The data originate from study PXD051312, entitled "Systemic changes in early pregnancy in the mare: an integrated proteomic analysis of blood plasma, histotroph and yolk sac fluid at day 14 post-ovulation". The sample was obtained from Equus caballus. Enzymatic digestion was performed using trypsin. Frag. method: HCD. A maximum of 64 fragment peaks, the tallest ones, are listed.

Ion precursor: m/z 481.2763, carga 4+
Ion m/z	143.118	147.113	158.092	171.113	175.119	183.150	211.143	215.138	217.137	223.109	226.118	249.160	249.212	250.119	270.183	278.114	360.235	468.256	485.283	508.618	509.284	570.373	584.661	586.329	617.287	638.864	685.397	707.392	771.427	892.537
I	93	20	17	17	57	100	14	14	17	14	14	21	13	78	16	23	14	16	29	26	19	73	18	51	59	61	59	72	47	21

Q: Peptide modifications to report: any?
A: No, nothing to report.

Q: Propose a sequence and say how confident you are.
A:
1) AVPIQHNNRPPQPLKGR (confident)

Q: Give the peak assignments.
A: {"internal PI-28": 183.150, "a2": 143.118, "y5": 570.373, "y12^2": 707.392, "y11^2": 638.864, "y1": 175.119, "y13^2": 771.427, "y8": 892.537, "y15^3": 584.661, "y1-17": 158.092, "b2": 171.113, "y3": 360.235, "internal PQ": 226.118, "internal PI": 211.143}

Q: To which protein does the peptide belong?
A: Carbonic anhydrase 1 (CA1, P00917), residues 239 to 255.

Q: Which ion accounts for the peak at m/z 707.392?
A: You are looking at y12^2 at m/z 707.392, which corresponds to the last 12 residues (HNNRPPQPLKGR), charge 2+.

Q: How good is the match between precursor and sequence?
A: The theoretical m/z is 481.2762, which gives an error of +0.1 ppm.